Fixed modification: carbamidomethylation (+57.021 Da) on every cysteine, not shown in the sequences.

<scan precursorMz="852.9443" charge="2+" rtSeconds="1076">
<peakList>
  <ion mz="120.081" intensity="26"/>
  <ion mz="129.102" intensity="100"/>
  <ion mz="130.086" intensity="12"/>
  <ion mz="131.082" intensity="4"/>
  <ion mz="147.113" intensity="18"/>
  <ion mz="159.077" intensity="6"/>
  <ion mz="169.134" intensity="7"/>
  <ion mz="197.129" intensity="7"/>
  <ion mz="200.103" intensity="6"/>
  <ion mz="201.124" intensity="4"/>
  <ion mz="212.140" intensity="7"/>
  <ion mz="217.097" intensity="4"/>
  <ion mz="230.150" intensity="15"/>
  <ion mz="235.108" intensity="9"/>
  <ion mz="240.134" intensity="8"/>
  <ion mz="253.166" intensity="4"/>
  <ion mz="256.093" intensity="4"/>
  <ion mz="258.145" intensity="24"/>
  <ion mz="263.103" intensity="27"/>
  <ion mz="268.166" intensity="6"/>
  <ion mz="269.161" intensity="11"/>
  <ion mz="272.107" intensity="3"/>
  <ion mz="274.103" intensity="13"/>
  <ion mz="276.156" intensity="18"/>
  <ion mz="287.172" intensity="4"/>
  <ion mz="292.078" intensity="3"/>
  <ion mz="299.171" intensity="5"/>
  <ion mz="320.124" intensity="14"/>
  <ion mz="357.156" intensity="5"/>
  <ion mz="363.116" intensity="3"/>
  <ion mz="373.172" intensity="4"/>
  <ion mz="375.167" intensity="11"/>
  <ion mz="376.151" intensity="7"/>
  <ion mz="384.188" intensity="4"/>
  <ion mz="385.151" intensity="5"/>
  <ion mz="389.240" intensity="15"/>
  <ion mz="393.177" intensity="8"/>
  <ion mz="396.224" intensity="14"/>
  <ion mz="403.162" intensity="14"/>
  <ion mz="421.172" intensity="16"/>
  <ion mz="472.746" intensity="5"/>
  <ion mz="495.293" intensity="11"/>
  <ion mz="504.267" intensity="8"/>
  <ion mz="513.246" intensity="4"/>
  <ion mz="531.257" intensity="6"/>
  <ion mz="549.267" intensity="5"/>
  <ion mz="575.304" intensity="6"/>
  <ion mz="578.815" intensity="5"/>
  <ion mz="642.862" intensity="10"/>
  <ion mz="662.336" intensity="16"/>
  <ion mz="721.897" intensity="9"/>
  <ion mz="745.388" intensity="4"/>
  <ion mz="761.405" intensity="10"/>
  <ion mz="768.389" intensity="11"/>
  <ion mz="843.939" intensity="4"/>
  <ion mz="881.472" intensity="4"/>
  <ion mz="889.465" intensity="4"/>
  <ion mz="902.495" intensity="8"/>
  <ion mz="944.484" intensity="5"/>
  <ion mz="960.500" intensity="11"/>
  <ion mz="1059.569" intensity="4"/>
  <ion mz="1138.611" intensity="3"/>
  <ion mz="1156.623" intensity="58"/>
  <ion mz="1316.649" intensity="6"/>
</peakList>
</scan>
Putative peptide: FDGTKPVAQVSADIEK - secure
Modifications: none | Precursor error: +0.6 ppm | Share of listed intensity explained: 87% | Cleavages seen: 14 of 15 | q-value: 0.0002 | Protein match: Adenylate kinase (adk, A0A191W2K8) | Taxon: Vibrio anguillarum | Measured neutral mass: 1703.874 Da | Residues the ladder does not order: F1-D2
What each peak is: 129.102 -> y1-H2O; 1156.623 -> y11; 263.103 -> b2; 120.081 -> Imm-F; 258.145 -> y2-H2O; 147.113 -> y1; 276.156 -> y2; 421.172 -> b4; 662.336 -> y6; 389.240 -> y3; 230.150 -> internal-TK; 320.124 -> b3; 403.162 -> b4-H2O; 396.224 -> internal-PVAQ; 274.103 -> internal-DGT; 130.086 -> y1-NH3; 269.161 -> internal-GTK-H2O; 960.500 -> y9; 495.293 -> internal-PVAQV; 642.862 -> y12++; 761.405 -> y7; 235.108 -> a2; 721.897 -> y14++; 393.177 -> a4; 504.267 -> y4; 212.140 -> internal-TK-H2O; 197.129 -> internal-PV; 169.134 -> internal-PV-CO; 531.257 -> b5-H2O; 159.077 -> internal-GT; 1316.649 -> b13; 268.166 -> internal-PVA; 200.103 -> internal-AQ; 575.304 -> y5; 549.267 -> b5; 472.746 -> b9++; 944.484 -> b9; 299.171 -> internal-VAQ; 578.815 -> y11++; 373.172 -> internal-VSAD; 256.093 -> internal-DGT-H2O; 131.082 -> internal-GT-CO; 745.388 -> b7; 889.465 -> y8; 287.172 -> internal-GTK; 843.939 -> precursor-H2O++; 1059.569 -> y10; 1138.611 -> y11-H2O

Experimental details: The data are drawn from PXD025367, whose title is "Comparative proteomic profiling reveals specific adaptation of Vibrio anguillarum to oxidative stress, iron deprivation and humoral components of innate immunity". The material is from Vibrio anguillarum. Enzymatic digestion was performed using trypsin. The mass spectrometer used was Q Exactive, with HCD as the fragmentation method.